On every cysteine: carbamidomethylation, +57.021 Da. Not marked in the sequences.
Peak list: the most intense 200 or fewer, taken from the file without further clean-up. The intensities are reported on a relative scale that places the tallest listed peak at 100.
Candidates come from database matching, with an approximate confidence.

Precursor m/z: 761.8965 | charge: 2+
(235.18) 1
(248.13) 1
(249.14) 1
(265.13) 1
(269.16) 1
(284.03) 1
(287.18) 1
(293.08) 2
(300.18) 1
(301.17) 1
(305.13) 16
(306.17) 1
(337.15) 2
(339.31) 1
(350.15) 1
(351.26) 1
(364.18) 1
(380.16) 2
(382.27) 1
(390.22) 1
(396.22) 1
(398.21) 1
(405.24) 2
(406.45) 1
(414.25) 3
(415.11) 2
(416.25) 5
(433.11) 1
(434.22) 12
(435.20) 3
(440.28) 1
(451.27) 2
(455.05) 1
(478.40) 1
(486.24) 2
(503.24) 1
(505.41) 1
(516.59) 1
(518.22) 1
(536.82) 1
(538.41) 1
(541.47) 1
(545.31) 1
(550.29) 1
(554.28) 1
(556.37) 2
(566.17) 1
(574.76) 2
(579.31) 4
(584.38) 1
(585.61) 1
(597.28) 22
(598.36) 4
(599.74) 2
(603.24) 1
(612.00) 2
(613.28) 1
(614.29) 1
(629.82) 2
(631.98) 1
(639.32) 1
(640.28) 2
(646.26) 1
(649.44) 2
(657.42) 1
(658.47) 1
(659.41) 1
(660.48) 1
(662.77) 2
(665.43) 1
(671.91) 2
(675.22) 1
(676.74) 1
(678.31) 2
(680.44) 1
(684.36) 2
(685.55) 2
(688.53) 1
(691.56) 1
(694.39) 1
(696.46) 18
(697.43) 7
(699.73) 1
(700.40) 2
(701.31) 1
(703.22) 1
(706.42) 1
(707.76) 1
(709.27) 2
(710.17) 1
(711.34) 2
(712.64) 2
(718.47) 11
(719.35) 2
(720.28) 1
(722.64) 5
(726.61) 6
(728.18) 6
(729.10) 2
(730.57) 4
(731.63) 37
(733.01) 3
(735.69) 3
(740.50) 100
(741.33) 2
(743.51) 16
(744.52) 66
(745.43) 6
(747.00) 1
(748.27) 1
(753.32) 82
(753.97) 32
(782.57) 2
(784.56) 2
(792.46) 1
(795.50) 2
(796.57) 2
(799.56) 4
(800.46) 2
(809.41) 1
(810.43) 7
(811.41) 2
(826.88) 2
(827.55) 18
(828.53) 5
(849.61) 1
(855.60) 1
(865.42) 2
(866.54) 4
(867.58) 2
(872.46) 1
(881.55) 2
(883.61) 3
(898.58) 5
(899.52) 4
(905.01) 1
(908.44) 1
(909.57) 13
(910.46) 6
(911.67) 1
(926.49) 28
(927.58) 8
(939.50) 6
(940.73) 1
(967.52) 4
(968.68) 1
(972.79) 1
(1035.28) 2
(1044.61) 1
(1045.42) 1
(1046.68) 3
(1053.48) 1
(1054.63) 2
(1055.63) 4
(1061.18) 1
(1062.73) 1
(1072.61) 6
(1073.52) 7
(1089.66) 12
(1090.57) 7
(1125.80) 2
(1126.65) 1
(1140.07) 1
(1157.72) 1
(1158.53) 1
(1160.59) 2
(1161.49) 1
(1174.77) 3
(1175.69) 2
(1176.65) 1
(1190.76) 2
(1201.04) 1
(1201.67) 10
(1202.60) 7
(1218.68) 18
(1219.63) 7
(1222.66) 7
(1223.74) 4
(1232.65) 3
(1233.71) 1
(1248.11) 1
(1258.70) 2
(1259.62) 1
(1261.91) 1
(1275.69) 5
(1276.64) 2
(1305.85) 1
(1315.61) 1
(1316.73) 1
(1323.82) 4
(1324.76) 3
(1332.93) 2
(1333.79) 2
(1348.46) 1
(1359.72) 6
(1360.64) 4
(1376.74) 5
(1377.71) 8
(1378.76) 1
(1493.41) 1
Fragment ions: 305.13: y3 | 434.22: y4 | 597.28: y5 | 696.46: y6 | 795.50: y7 | 866.54: y8 | 967.52: y9 | 1054.63: y10 | 1222.66: y12 | 612.00: y12 2+ | 1323.82: y13 | 827.55: b8 | 926.49: b9 | 1089.66: b10 | 1218.68: b11 | 1275.69: b12 | 1376.74: b13 | 416.25: y4-H2O | 579.31: y5-H2O | 711.34: b7-NH3 | 810.43: b8-NH3 | 909.57: b9-NH3 | 1072.61: b10-NH3 | 1201.67: b11-NH3 | 1258.70: b12-NH3 | 1359.72: b13-NH3 | 700.40: a7 | 898.58: a9 | 753.32: p-H2O 2+ | 435.20: y4 isotope | 598.36: y5 isotope | 697.43: y6 isotope | 811.41: b8-NH3 isotope | 828.53: b8 isotope | 867.58: y8 isotope | 910.46: b9-NH3 isotope | 927.58: b9 isotope | 968.68: y9 isotope | 1090.57: b10 isotope | 1202.60: b11-NH3 isotope | 1219.63: b11 isotope | 1223.74: y12 isotope | 1259.62: b12-NH3 isotope | 1276.64: b12 isotope | 1324.76: y13 isotope | 1360.64: b13-NH3 isotope
Potential peptides:
#1 (carb)-RTPASTAVVYEGTK: fairly confident
PTMs: carbamylation on the N-terminus
Theoretical neutral mass: 1521.7787 Da
Matched intensity: 44%
Cleavages seen: 12 of 13
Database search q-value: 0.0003

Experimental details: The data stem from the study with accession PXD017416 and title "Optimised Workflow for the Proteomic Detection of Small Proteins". Taxon: Bacillus subtilis subsp. subtilis str. 168. Conditions of this sample: strain: 168 trp+; material: cells; extract: Lys-C digest; method: LTQ Orbitrap Elite, CID. The fragments were produced by CID. MS2 resolution: low (0.5 m/z tolerance).